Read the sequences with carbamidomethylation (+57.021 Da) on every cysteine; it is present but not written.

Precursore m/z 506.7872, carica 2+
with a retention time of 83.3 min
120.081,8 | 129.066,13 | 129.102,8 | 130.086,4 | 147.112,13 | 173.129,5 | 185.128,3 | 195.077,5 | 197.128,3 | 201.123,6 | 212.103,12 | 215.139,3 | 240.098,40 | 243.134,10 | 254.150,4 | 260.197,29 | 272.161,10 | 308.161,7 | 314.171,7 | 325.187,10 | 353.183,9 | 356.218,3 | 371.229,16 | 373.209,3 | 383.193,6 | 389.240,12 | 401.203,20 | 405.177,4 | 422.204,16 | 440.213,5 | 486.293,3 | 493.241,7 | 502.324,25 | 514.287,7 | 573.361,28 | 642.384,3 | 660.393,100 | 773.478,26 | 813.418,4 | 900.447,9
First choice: [Gln->pyro-Glu]-QQISALELK
Estimated confidence: secure
Molecular formula: C45H77N11O15
Calculated mass: 1011.5601 Da
Mass error: -0.2 ppm
Cleavages seen: 7 of 8
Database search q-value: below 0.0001
Source protein: Uncharacterized protein (g.37650, A0A1B6GP07)
Fragment matches:
mz,ion
129.102,y1-H2O
130.086,y1-NH3
147.112,y1
173.129,int(IS-CO)
185.128,int(AL)
201.123,int(IS)
212.103,a2
215.139,int(LE-CO)
240.098,b2
243.134,int(LE)
254.150,int(ISA-H2O)
260.197,y2
272.161,int(ISA)
314.171,int(ALE)
325.187,a3
353.183,b3
356.218,int(LEL)
371.229,y3-H2O
389.240,y3
401.203,int(SALE)
422.204,b4-H2O
440.213,b4
493.241,b5-H2O
502.324,y4
573.361,y5
642.384,y6-H2O
660.393,y6
773.478,y7

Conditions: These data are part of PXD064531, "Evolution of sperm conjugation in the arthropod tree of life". Experimental condition: organism: Cuerna striata; material: spermatostyles (pooled from several males); extract: SDS-PAGE gel slice, in-gel tryptic digest; fraction: gel slice 2. Digestion was done with trypsin. Instrument for these spectra: Orbitrap Fusion Lumos.